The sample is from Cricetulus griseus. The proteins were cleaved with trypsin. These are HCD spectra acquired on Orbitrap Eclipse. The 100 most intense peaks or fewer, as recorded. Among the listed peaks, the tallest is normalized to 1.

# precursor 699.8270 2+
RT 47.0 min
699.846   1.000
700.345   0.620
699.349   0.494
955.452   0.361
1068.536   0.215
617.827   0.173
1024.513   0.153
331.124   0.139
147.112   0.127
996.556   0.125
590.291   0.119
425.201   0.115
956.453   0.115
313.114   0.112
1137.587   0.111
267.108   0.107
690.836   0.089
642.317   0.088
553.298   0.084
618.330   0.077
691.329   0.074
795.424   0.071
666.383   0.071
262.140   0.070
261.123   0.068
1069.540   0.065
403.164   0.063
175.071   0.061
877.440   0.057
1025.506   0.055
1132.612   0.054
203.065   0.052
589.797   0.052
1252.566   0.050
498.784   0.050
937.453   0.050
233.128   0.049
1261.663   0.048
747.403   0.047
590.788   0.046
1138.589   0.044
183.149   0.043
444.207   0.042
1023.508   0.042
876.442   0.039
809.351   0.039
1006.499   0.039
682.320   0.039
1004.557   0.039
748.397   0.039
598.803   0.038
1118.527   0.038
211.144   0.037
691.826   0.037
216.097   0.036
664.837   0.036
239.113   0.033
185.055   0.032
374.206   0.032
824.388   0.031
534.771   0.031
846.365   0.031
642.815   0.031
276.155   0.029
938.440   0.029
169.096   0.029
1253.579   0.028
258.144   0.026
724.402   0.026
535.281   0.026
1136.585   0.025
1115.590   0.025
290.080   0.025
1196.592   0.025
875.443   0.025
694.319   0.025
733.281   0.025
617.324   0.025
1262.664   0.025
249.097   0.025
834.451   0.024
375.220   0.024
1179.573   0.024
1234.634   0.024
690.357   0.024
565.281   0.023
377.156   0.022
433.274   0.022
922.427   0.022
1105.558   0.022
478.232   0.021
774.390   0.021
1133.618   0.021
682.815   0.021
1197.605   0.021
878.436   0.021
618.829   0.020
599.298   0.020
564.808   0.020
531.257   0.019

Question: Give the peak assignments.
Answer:
y1 +K	147.112
y2 +D	262.140
y3 +Y	425.201
y4 +K	553.298
y5 +L	666.383
y6 +E	795.424
y7 +C[+57.0215]	955.452
y7++	478.232
y8 +I	1068.536
y8++	534.771
y9 +Q	1196.592
y9++	598.803
y10++ +S	642.317
b2 +DS	203.065
b3 +Q	331.124
b4 +I	444.207
b6 +C[+57.0215]E	733.281
b7 +L	846.365
y4-H2O	535.281
y7-H2O	937.453
y9-NH3	1179.573
y9-H2O++	589.797
y9-NH3++	590.291
b2-H2O	185.055
b3-H2O	313.114
a2	175.071
SQ internal	216.097
C[+57.0215]E internal	290.080
IC[+57.0215]E internal	403.164
C[+57.0215]ELK internal	531.257
y9-NH3++ isotope	590.788
y10++ isotope	642.815
y7 isotope	956.453
y8 isotope	1069.540
y9 isotope	1197.605

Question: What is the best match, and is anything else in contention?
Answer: {"DSQIC[+57.0215]ELKYDK": "99%"}
Likely co-fragmented peptide: YPLFEGQETGKK/2 at m/z 698.86, with b2 261.123, b3 374.206, y4 433.274, y8 876.442, y9 1023.508, y10 1136.585